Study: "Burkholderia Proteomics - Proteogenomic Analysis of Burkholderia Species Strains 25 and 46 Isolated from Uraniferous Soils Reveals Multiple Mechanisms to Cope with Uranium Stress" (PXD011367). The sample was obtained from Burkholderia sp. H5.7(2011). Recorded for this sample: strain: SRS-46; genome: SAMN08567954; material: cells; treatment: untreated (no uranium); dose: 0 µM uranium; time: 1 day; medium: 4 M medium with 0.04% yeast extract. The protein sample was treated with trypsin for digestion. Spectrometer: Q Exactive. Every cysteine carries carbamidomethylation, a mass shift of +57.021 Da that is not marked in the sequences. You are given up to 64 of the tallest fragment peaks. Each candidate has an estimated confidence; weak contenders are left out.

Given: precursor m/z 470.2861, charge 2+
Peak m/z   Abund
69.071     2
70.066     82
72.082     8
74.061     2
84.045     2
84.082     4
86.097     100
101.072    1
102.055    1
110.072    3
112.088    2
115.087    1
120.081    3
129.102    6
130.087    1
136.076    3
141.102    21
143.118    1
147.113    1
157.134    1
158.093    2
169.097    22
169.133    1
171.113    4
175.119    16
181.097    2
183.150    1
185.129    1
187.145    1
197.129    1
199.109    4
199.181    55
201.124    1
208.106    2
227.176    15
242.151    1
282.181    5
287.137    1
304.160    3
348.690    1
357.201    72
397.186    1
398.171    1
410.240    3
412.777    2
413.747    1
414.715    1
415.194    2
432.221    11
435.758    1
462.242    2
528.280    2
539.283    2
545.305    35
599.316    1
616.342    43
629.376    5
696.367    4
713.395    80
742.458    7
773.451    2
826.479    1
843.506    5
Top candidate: ILPALQER
Certainty: very high, 99%
Also possible: nothing close
Calculated monoisotopic mass: 938.5549 Da
Error: +2.9 ppm
Share of listed intensity explained: 88%
Residues the ladder does not order: none
Annotation: 70.066 is imm. P | 84.045 is imm. E-H2O | 86.097 is imm. L/I | 101.072 is imm. Q | 102.055 is imm. E | 112.088 is imm. R-NH3 | 141.102 is internal-PA-CO | 157.134 is internal-AL-CO | 158.093 is y1-NH3 | 169.097 is internal-PA | 175.119 is y1 | 185.129 is internal-AL | 199.181 is a2 | 227.176 is b2 | 242.151 is internal-LQ | 282.181 is internal-LPA | 287.137 is y2-NH3 | 304.160 is y2 | 348.690 is y6-NH3 2+ | 357.201 is y6 2+ | 410.240 is internal-PALQ | 413.747 is y7 2+ | 415.194 is y3-NH3 | 432.221 is y3 | 528.280 is y4-NH3 | 539.283 is internal-PALQE | 545.305 is y4 | 599.316 is y5-NH3 | 616.342 is y5 | 696.367 is y6-NH3 | 713.395 is y6 | 826.479 is y7